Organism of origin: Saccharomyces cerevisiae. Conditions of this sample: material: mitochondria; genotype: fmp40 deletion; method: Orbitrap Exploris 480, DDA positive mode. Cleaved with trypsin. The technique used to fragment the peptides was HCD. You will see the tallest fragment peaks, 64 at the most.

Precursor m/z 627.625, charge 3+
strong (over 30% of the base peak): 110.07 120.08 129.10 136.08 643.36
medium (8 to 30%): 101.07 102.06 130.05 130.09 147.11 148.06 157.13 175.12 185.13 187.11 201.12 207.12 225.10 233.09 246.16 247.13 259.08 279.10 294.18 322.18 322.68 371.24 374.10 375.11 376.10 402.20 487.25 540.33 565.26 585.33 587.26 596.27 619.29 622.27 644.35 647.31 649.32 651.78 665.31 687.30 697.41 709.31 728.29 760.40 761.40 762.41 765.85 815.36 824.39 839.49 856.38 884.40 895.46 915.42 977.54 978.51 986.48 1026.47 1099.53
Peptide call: IADDRDEPIFSGN[+0.9840]SESK [fairly high]
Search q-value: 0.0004; Organism: Saccharomyces cerevisiae; Measured neutral mass: 1879.853 Da
Peaks accounted for: immonium E at 102.06; immonium F at 120.08; y1-18 at 129.10; y1-17 at 130.09; y1 at 147.11; a2 at 157.13; b2 at 185.13; y5 at 565.26; y6 at 622.27; y7 at 709.31; b7 at 815.36; y8 at 856.38; y16^2 at 884.40